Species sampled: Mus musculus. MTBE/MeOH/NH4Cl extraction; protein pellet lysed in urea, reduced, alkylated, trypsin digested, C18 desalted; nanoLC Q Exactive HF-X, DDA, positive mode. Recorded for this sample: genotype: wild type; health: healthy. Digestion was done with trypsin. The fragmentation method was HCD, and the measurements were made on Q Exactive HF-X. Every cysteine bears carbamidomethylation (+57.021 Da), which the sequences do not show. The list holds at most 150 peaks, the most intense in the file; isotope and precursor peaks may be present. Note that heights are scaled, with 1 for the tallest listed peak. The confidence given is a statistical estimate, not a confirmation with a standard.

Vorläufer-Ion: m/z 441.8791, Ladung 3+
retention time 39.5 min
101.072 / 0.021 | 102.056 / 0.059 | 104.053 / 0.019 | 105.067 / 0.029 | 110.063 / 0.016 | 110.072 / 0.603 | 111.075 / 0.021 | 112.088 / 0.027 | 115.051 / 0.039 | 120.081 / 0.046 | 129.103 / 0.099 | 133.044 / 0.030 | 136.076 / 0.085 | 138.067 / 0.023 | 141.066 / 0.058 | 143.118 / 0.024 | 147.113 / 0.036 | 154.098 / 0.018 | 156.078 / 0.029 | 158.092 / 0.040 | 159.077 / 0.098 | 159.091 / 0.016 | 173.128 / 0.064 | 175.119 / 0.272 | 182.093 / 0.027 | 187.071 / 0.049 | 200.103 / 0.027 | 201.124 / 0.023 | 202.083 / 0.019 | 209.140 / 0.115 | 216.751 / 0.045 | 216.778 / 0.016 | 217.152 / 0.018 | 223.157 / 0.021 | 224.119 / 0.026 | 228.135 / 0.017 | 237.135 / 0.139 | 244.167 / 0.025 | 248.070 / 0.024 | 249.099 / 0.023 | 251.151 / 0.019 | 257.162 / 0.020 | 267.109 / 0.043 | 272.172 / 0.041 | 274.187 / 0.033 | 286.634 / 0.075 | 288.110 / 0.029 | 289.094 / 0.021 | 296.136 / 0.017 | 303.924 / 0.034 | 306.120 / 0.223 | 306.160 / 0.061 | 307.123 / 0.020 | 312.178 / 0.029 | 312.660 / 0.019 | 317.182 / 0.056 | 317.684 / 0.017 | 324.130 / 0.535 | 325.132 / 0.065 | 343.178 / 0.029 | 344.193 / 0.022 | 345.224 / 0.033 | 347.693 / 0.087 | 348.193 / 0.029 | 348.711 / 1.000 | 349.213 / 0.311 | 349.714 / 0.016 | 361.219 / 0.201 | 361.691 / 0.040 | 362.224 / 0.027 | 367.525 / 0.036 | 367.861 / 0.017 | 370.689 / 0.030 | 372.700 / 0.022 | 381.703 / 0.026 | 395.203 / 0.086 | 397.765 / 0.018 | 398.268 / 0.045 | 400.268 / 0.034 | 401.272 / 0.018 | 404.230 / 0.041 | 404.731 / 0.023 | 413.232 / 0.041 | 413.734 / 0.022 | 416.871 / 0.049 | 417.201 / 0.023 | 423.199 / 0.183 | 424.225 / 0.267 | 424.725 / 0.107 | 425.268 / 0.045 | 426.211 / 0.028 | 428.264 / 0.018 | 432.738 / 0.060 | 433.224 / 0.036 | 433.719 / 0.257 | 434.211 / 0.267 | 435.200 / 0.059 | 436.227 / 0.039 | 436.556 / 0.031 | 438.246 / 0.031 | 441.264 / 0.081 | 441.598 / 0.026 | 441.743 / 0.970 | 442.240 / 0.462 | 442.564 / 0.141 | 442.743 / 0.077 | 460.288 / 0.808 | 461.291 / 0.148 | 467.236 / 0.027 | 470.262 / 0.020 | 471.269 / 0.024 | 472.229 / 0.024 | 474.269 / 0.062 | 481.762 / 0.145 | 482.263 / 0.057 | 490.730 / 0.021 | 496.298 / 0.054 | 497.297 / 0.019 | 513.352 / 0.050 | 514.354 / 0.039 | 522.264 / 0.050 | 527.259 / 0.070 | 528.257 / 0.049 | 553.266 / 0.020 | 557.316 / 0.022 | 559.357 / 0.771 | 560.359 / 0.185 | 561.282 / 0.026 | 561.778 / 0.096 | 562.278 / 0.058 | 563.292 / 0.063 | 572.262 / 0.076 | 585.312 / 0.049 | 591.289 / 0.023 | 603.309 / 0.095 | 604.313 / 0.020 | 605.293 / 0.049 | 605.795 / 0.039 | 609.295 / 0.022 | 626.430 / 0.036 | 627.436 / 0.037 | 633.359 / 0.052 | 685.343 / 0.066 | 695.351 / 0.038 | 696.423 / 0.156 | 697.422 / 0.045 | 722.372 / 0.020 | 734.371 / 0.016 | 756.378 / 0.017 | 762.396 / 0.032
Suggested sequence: GGSCSLEHALHR
Reliability: 99%
Close rivals: none found
Mods: only the fixed ones
Monoisotopic mass: 1322.6150 Da
Intensity explained: 15%
Neutral mass: 1322.615 Da
Order not shown by the fragments: none
Fragment matches: 102.06 -> imm(E) | 110.07 -> imm(H) | 111.08 -> imm(H) iso1 | 112.09 -> imm(R-NH3) | 115.05 -> b2 | 133.04 -> imm(C(cam)) | 158.09 -> y1-NH3 | 175.12 -> y1 | 202.08 -> b3 | 312.18 -> y2 | 317.18 -> y5++ | 317.68 -> y5++ iso1 | 372.70 -> y6-H2O++ | 381.70 -> y6++ | 425.27 -> y3 | 438.25 -> y7++ | 481.76 -> y8++ | 482.26 -> y8++ iso1 | 496.30 -> y4 | 497.30 -> y4 iso1 | 553.27 -> y9-NH3++ | 561.78 -> y9++ | 562.28 -> y9++ iso1 | 605.29 -> y10++ | 605.80 -> y10++ iso1 | 633.36 -> y5 | 762.40 -> y6
Another precursor seems to contribute: RPGTDPALLKPR (3+, m/z 440.93): 272.17 -> y2 | 400.27 -> y3 | 513.35 -> y4 | 527.26 -> b5 | 695.35 -> b7